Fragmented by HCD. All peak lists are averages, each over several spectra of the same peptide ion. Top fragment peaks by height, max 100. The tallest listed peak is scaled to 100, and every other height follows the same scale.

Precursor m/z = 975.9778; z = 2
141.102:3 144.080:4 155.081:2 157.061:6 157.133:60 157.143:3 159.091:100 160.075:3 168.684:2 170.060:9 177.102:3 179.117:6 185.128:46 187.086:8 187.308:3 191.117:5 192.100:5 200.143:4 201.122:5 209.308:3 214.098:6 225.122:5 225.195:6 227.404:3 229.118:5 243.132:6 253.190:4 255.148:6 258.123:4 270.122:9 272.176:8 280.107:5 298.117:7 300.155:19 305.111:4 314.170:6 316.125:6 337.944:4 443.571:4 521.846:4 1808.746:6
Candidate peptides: {"ALEWLADIWWDDKK(+162.05)": 0.55, "none of these": 0.45}
Peak assignments: b2 +AL = 185.13, b3 +E = 314.17, a2 = 157.13, int DI-CO = 201.12, int LE-H2O = 225.12, int DI = 229.12, int LE = 243.13, int EW-H2O = 298.12, int LAD = 300.16, int EW = 316.13, imm(W) = 159.09